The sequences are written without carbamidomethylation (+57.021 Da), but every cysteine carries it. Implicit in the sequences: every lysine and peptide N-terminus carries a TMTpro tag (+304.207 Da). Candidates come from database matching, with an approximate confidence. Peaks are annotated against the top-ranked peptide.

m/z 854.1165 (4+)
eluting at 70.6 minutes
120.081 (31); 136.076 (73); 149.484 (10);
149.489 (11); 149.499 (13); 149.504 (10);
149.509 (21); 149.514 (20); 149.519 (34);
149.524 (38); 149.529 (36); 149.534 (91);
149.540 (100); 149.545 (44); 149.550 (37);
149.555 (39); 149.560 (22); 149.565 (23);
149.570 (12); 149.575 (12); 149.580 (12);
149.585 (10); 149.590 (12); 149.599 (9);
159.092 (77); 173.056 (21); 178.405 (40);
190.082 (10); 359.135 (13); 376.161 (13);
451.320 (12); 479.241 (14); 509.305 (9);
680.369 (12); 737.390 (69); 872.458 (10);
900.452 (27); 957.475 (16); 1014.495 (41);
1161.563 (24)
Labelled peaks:
* 190.082 = y2 +GN
* 376.161 = y3 +W
* 509.305 = b2 +GF
* 680.369 = b5 +GGG
* 737.390 = b6 +G
* 900.452 = b7 +Y
* 957.475 = b8 +G
* 1014.495 = b9 +G
* 1161.563 = b10 +F
* 173.056 = y2-NH3
* 359.135 = y3-NH3
* 872.458 = a7
* 120.081 = imm(F)
* 136.076 = imm(Y)
* 159.092 = imm(W)
Candidate sequences: {"GFGGGGYGGFYNSDGYGGNYNSQGVDWWGN": 0.90}
Molecular formula: C148[13C]7H198N38[15N]2O49
Mass error: -1.1 ppm
Cleavages seen: 9 of 29
Residues the ladder does not order: G1-F2, Y11-W27, G29-N30

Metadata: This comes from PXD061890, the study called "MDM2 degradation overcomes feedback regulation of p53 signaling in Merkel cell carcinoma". The sample originates from Homo sapiens. The digest was prepared with trypsin. Acquired on Orbitrap Fusion Lumos with HCD.